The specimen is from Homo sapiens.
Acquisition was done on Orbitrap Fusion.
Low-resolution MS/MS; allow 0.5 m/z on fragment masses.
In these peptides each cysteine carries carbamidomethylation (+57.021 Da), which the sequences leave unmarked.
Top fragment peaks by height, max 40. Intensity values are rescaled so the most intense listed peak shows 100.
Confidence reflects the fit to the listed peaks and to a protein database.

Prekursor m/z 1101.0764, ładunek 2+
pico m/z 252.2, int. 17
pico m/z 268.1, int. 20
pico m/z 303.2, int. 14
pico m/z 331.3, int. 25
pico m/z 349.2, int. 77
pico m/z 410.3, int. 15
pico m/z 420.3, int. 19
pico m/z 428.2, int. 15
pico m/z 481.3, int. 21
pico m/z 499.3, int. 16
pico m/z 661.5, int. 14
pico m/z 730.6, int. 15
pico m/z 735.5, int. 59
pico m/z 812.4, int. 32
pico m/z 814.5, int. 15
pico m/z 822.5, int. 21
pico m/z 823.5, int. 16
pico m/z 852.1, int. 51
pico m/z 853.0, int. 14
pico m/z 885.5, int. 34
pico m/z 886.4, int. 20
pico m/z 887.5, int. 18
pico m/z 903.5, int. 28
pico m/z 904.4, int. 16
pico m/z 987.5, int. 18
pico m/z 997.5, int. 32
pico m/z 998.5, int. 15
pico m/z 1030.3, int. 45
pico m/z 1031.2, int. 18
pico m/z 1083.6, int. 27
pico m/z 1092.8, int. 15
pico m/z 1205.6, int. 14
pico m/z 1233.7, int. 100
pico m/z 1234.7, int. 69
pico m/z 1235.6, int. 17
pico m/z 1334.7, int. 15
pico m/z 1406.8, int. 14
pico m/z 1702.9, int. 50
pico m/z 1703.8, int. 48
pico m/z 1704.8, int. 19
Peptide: not identified